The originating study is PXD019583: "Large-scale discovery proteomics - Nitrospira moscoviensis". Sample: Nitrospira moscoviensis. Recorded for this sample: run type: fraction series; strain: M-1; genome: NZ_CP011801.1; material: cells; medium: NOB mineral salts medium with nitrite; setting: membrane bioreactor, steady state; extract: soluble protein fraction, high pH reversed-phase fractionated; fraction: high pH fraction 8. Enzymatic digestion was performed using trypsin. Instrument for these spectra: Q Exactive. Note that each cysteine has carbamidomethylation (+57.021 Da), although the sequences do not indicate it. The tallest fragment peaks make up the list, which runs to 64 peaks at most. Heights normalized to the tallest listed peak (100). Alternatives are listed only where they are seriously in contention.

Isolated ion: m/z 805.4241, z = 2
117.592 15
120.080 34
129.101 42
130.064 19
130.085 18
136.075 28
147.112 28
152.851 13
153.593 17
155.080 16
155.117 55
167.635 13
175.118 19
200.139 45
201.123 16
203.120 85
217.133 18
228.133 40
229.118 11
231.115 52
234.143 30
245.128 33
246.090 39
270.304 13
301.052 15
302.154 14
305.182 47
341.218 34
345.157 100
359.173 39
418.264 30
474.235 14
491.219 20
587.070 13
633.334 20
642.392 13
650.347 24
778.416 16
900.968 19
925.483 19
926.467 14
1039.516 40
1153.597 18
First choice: VMNLLNFQTMIASK
Match confidence: high, 99%
PTMs: none; Elemental formula: C71H120N18O20S2; Calculated monoisotopic mass: 1608.8368 Da; Matched intensity: 66%; Protein: Nicotinate phosphoribosyltransferase (pncB, A0A0K2GH92); Taxon: Nitrospira moscoviensis
Fragment matches: 120.08 -> imm(F); 129.10 -> y1-H2O; 130.09 -> y1-NH3; 147.11 -> y1; 200.14 -> int NL-CO; 203.12 -> a2; 228.13 -> int NL; 231.12 -> b2; 234.14 -> y2; 246.09 -> int MN; 305.18 -> y3; 341.22 -> int NLL; 345.16 -> b3; 359.17 -> int MNL; 418.26 -> y4; 474.24 -> int QTMI; 491.22 -> int NFQT; 650.35 -> y6; 778.42 -> y7; 925.48 -> y8; 1039.52 -> y9